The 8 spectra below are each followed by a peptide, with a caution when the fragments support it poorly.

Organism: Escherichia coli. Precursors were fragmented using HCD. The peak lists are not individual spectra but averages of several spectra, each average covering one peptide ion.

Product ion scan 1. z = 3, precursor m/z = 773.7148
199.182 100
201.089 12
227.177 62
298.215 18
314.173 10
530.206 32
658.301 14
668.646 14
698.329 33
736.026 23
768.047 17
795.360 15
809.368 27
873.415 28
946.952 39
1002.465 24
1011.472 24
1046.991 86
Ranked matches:
1) LLAEFKTEHAQQQHKHDGMA, high
Modified residues: none
Explained intensity: 98%
Source protein: tRNA (guanine-N(1)-)-methyltransferase (trmD, P0A873)
Stretches of unproven order: T7-Q13, H16-A20
Peak identities: [(199.182, "a2"), (201.089, "AE internal"), (227.177, "b2"), (298.215, "b3"), (314.173, "LAE internal"), (530.206, "y5"), (658.301, "y6"), (698.329, "y18+++"), (736.026, "y19+++"), (768.047, "precursor-NH3+++"), (795.360, "y7"), (809.368, "y14++"), (873.415, "y15++"), (946.952, "y16++"), (1002.465, "y17-H2O++"), (1011.472, "y17++"), (1046.991, "y18++")]

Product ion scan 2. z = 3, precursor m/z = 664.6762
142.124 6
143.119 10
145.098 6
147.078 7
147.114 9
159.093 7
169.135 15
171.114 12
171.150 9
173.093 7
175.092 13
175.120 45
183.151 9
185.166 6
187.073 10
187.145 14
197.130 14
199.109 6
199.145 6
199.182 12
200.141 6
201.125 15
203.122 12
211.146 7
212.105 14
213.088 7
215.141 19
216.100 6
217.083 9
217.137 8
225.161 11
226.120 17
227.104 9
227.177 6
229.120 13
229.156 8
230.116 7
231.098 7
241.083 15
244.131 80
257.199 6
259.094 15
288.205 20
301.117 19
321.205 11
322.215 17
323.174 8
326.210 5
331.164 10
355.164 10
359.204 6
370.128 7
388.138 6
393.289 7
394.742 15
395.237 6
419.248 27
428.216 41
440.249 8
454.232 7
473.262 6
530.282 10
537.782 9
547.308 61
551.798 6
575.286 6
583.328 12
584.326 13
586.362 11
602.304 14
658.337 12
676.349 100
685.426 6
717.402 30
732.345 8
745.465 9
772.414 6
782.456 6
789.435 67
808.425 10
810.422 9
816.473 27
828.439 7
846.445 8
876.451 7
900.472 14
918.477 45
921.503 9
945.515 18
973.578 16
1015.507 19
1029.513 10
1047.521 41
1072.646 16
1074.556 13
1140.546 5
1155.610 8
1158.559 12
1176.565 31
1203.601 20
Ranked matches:
1) KKLSEMVEEELEQMIR, very high
Modified residues: none
Explained intensity: 50%
Source protein: HTH-type transcriptional repressor NanR (nanR, P0A8W0)
Stretches of unproven order: L3-E5
Peak identities: [(175.120, "y1"), (201.125, "LS internal"), (217.083, "SE internal"), (229.120, "VE internal"), (231.098, "EE-CO internal"), (241.083, "EE-H2O internal"), (257.199, "b2"), (259.094, "EE internal"), (288.205, "y2"), (359.204, "b6++"), (370.128, "EEE-H2O internal"), (388.138, "EEE internal"), (419.248, "y3"), (473.262, "b8++"), (530.282, "y4-NH3"), (537.782, "b9++"), (547.308, "y4"), (586.362, "b5"), (602.304, "b10++"), (658.337, "y5-H2O"), (676.349, "y5"), (717.402, "b6"), (772.414, "y6-NH3"), (789.435, "y6"), (816.473, "b7"), (900.472, "y7-H2O"), (918.477, "y7"), (945.515, "b8"), (1029.513, "y8-H2O"), (1047.521, "y8"), (1074.556, "b9"), (1158.559, "y9-H2O"), (1176.565, "y9"), (1203.601, "b10")]

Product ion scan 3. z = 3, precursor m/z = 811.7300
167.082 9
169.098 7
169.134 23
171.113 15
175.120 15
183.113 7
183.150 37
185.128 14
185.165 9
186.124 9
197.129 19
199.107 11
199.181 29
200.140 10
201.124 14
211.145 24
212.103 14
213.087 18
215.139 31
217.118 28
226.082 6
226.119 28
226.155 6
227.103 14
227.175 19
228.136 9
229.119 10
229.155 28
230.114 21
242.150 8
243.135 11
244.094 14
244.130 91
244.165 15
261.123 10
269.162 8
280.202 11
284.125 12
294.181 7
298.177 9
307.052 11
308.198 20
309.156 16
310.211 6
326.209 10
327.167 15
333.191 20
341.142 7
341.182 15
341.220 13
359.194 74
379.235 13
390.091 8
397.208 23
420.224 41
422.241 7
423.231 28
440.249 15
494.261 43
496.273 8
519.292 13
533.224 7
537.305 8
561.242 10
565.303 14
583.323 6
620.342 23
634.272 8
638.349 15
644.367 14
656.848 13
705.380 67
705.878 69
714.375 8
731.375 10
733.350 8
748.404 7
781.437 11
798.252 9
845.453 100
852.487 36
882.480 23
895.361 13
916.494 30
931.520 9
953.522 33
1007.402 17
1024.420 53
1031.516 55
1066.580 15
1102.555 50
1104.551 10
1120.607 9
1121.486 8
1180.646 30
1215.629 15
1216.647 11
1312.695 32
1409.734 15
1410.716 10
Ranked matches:
1) LINC(+57.02)TFN(+0.98)EPQLADAPQTVSWK, moderate
2) LIN(+0.98)C(+57.02)TFNEPQLADAPQTVSWK, very low
3) LINC(+57.02)TFN(+0.98)EQPLADAPQTVSWK, very low
Source protein: Ribosomal RNA large subunit methyltransferase G (rlmG, P42596)
Peak identities (first sequence): [(199.181, "a2"), (227.175, "b2"), (284.125, "DAP internal"), (309.156, "PQT-H2O internal"), (327.167, "PQT internal"), (333.191, "y2"), (341.220, "b3"), (420.224, "y3"), (423.231, "y7++"), (519.292, "y4"), (620.342, "y5"), (748.404, "y6"), (845.453, "y7"), (916.494, "y8"), (1031.516, "y9"), (1102.555, "y10"), (1215.629, "y11"), (1216.647, "y11 13C")]

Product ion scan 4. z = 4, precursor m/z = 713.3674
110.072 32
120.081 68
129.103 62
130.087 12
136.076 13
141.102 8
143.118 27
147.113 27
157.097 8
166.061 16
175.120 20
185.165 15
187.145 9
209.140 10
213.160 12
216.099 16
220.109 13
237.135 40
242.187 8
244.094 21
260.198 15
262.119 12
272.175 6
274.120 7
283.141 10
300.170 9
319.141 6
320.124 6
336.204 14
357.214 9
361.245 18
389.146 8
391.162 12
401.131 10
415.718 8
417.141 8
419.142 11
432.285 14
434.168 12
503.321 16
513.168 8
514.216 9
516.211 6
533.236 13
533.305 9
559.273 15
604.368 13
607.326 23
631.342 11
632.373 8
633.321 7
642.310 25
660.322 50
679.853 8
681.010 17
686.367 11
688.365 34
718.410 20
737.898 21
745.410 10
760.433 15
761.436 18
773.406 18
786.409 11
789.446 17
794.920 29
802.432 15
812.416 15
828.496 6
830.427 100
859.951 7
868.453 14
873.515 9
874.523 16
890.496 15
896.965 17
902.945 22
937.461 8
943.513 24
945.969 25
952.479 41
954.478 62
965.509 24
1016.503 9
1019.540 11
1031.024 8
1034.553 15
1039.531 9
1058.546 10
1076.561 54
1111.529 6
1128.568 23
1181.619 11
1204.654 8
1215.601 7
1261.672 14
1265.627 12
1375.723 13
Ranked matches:
1) KIDSDTLGLN(+0.98)GFNVNGKGETANTAATLK, very high
Modified residues: deamidation on N10
Explained intensity: 59%
Stretches of unproven order: K1-I2, S4-D5
Peak identities: [(120.081, "imm F"), (129.103, "y1-H2O"), (130.087, "y1-NH3"), (147.113, "y1"), (216.099, "NT internal"), (242.187, "b2"), (260.198, "y2"), (262.119, "FN internal"), (300.170, "NGK internal"), (319.141, "GFN internal"), (320.124, "N(+0.98)GF internal"), (357.214, "b3"), (361.245, "y3"), (415.718, "b8++"), (419.142, "DSDT internal"), (432.285, "y4"), (434.168, "N(+0.98)GFN internal"), (503.321, "y5"), (559.273, "b5"), (604.368, "y6"), (631.342, "y13++"), (642.310, "b6-H2O"), (660.322, "b6"), (688.365, "y14++"), (718.410, "y7"), (737.898, "y15++"), (745.410, "a7"), (773.406, "b7"), (789.446, "y8"), (794.920, "y16++"), (802.432, "a8"), (812.416, "b8-H2O"), (830.427, "b8"), (868.453, "y17++"), (890.496, "y9"), (896.965, "y18++"), (943.513, "b9"), (945.969, "y19-NH3++"), (954.478, "y19++"), (1019.540, "y10"), (1031.024, "y21-NH3++"), (1039.531, "y21++"), (1058.546, "b10"), (1076.561, "y11"), (1204.654, "y12"), (1261.672, "y13"), (1375.723, "y14")]

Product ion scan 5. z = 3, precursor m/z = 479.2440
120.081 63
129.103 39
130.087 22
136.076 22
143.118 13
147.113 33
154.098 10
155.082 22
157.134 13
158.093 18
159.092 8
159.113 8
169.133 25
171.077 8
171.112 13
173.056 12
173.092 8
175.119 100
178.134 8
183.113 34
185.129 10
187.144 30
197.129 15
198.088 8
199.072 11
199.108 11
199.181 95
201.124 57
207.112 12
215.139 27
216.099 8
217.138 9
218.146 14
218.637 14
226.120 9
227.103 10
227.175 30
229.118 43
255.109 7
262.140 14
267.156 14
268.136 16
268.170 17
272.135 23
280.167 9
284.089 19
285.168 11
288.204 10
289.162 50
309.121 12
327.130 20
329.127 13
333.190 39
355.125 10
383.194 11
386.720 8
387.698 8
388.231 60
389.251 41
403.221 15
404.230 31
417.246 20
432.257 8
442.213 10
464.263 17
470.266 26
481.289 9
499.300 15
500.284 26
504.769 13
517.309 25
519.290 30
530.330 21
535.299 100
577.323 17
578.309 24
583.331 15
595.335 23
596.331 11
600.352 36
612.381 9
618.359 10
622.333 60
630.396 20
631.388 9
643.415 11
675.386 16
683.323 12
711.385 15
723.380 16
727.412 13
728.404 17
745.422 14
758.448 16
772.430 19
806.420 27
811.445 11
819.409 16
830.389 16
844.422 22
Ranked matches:
1) LLEN(+0.98)GANTSFVNR, high
2) LLENGAN(+0.98)TSFVNR, very low
These differ only in where the modification sits.
Modified residues: deamidation on N4
Explained intensity: 29%
Source protein: Bifunctional protein PutA (putA, P09546)
Stretches of unproven order: E3-N7
Peak identities (first sequence): [(120.081, "imm F"), (158.093, "y1-NH3"), (175.119, "y1"), (199.181, "a2"), (227.175, "b2"), (272.135, "y2-NH3"), (289.162, "y2"), (388.231, "y3"), (535.299, "y4"), (622.333, "y5"), (723.380, "y6"), (819.409, "y7-H2O")]

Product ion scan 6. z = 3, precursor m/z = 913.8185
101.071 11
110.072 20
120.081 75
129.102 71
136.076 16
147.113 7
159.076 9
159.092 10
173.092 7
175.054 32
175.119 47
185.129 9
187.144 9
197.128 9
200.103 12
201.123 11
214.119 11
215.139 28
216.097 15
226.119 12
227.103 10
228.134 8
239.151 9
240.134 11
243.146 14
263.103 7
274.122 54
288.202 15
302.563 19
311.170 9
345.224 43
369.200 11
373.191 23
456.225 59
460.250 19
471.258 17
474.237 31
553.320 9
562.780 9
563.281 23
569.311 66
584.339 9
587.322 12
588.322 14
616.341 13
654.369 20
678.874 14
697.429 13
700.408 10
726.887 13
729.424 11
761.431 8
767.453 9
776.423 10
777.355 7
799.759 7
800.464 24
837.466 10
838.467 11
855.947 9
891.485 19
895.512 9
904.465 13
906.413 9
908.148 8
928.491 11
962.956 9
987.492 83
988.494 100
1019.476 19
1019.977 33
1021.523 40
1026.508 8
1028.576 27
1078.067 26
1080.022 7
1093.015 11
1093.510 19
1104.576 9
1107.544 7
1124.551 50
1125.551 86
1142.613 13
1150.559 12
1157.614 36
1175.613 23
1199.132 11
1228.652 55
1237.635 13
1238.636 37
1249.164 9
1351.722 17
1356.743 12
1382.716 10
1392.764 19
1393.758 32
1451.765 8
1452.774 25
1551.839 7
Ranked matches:
1) LEVN(+0.98)KLGEELDAAKAELDALQAEIR, very high
Modified residues: deamidation on N4
Explained intensity: 20%
Source protein: Serine--tRNA ligase (serS, P0A8L1)
Stretches of unproven order: L1-E2, V3-K5, G7-E8, E9-A13, L17-D18, Q21-E23
Peak identities: [(101.071, "imm Q"), (175.119, "y1"), (215.139, "a2"), (288.202, "y2"), (471.258, "y4-NH3"), (616.341, "y5"), (678.874, "y12++"), (729.424, "y6"), (800.464, "y7"), (904.465, "b17-NH3++"), (908.148, "precursor-NH3+++"), (928.491, "y17++"), (1021.523, "y19++"), (1028.576, "y9"), (1078.067, "y20++"), (1157.614, "y10"), (1228.652, "y11"), (1249.164, "y23++"), (1356.743, "y12")]

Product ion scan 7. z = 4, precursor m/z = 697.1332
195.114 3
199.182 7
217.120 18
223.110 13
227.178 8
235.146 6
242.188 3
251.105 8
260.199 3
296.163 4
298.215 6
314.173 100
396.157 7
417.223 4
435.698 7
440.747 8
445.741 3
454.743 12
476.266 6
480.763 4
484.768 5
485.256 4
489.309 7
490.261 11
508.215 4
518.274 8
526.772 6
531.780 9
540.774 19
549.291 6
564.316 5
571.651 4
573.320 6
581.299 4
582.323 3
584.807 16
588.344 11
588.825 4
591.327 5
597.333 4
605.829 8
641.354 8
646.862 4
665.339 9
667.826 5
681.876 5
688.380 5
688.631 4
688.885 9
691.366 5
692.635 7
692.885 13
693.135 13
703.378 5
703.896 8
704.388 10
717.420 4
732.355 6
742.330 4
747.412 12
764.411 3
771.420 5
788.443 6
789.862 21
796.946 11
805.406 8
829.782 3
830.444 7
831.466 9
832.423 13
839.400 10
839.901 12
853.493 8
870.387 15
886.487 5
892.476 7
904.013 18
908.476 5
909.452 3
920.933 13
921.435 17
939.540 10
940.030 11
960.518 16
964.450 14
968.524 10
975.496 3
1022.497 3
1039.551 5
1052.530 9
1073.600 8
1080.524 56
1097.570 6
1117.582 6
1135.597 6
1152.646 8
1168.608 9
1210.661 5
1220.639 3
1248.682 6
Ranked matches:
1) KGLHAYTHATLVSPVHLKEDLAQTR, very high
Modified residues: none
Explained intensity: 30%
Source protein: Transcriptional repressor IclR (iclR, P16528)
Stretches of unproven order: G2-L3, H4-T7, P14-V15, L21-R25
Peak identities: [(445.741, "b8-H2O++"), (454.743, "b8++"), (480.763, "y8++"), (485.256, "LHAY internal"), (490.261, "b9++"), (531.780, "b10-H2O++"), (571.651, "b16+++"), (588.344, "y5"), (597.333, "b11++"), (605.829, "y10++"), (646.862, "b12++"), (681.876, "b13-NH3++"), (692.635, "precursor-H2O++++"), (692.885, "precursor-NH3++++"), (693.135, "precursor-NH3++++ 13C"), (703.378, "y6"), (703.896, "y12++"), (704.388, "y12++ 13C"), (747.412, "y13++"), (771.420, "b7"), (788.443, "b15++"), (796.946, "y14++"), (829.782, "y22+++"), (832.423, "y7"), (853.493, "y15++"), (886.487, "y24+++"), (904.013, "y16++"), (908.476, "b8"), (939.540, "y17++"), (940.030, "y17++ 13C"), (960.518, "y8"), (1073.600, "y9"), (1210.661, "y10")]

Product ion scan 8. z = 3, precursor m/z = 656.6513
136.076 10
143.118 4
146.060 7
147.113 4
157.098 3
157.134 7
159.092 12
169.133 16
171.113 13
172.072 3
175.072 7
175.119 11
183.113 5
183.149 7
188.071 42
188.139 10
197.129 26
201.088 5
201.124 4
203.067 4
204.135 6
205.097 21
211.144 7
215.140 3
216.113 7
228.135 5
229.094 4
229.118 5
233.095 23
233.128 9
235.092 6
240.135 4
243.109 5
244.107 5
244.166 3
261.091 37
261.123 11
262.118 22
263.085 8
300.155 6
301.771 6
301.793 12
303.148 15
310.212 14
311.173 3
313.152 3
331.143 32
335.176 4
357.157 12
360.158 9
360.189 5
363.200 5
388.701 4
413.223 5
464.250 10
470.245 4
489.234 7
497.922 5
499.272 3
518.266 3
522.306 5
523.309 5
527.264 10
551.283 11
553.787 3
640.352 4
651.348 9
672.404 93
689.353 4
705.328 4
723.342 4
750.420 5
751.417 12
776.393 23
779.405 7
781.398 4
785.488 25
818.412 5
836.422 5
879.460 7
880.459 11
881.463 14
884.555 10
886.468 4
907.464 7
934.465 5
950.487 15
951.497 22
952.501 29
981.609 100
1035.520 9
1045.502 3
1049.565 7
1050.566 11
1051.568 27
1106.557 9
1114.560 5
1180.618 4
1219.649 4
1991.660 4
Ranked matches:
1) LAIAHSADQQALNGGQMGW, high
Modified residues: none
Explained intensity: 12%
Source protein: Chaperone SurA (surA, P0ABZ6)
Stretches of unproven order: L1-D8, N13-M17
Peak identities: [(157.134, "a2"), (159.092, "imm W"), (205.097, "y1"), (244.107, "y2-H2O"), (262.118, "y2"), (518.266, "b10++"), (553.787, "b11++"), (751.417, "a8"), (779.405, "b8"), (879.460, "a9"), (907.464, "b9"), (1035.520, "b10"), (1106.557, "b11"), (1219.649, "b12")]